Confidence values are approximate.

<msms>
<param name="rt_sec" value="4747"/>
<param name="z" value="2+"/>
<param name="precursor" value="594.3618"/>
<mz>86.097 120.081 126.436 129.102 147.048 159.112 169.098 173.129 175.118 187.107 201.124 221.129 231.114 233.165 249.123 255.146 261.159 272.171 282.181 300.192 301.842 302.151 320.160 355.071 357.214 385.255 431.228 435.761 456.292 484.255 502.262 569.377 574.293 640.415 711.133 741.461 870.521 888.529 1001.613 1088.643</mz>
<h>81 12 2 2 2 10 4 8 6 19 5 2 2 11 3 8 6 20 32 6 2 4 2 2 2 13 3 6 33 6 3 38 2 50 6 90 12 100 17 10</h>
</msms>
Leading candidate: VSIFTALALPR
Probability: 99%
Could also be: none close
Elemental formula: C56H94N14O14 | Monoisotopic mass: 1186.7074 Da | Error: +1.4 ppm | Explained intensity: 95% | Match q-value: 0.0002 | Source protein: Vacuolar protein sorting-associated protein 35 (SMACR_01064, A0A8S8ZM29) | Species: Sordaria macrospora
Interpreted peaks: 175.118: y1 +R; 272.171: y2 +P; 385.255: y3 +L; 456.292: y4 +A; 569.377: y5 +L; 640.415: y6 +A; 741.461: y7 +T; 888.529: y8 +F; 1001.613: y9 +I; 1088.643: y10 +S; 187.107: b2 +VS; 300.192: b3 +I; 255.146: y2-NH3; 870.521: y8-H2O; 435.761: y8-H2O++; 169.098: b2-H2O; 282.181: b3-H2O; 159.112: a2; 173.129: internal SI-CO; 201.124: internal SI; 221.129: internal FT-CO; 231.114: internal FT-H2O; 233.165: internal IF-CO; 249.123: internal FT; 261.159: internal IF; 302.151: internal FTA-H2O; 320.160: internal FTA; 357.214: internal TALA; 86.097: imm. L/I; 120.081: imm. F

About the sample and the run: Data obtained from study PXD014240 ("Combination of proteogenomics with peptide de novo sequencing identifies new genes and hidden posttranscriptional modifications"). Origin (species): Sordaria macrospora. Sample conditions: strain: R19027 (wild type); genotype: wild type; genome: PRJNA391581; material: mycelium; time: 7 days; medium: BMM liquid medium; method: trypsin digestion, pH 8. Digestion enzyme: trypsin.